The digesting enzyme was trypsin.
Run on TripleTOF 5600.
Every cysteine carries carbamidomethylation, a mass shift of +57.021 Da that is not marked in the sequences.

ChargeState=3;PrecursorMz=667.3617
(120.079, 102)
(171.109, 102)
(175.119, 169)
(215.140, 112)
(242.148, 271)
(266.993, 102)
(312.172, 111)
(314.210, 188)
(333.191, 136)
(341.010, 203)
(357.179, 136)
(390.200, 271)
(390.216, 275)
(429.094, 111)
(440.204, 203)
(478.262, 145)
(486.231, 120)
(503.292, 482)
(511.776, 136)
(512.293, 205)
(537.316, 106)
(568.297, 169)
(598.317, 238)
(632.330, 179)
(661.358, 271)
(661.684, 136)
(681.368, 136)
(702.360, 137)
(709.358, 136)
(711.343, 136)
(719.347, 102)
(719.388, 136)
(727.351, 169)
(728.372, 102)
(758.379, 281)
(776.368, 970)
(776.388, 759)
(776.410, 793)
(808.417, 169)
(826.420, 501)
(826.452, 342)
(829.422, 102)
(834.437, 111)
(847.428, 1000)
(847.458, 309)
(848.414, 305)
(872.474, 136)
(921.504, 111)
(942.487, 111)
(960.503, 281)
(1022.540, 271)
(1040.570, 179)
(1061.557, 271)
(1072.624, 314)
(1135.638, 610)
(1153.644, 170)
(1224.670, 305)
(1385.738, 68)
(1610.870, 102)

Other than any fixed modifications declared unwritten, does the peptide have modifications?
No modification to report.

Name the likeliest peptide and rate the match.
LQDAGIEVLTIAGSELGTGR, very strong, 99%

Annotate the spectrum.
y9	847.428
y8	776.388
b11-H2O	1135.638
b8	826.420
y5	503.292
b12	1224.670
y8-H2O	758.379
y10	960.503
y4	390.216
b2	242.148
precursor-H2O(3+)	661.358
b10-H2O	1022.540
y11	1061.557
b6	598.317
y6	632.330
b10	1040.570
b11	1153.644
y1	175.119
b7	727.351
b8-H2O	808.417
y3	333.191
b3	357.179
precursor-NH3(3+)	661.684
b7-H2O	709.358
LT internal	215.140
b9-H2O	921.504
y10-H2O	942.487
y9-H2O	829.422
b16	1610.870
y14-NH3	1385.738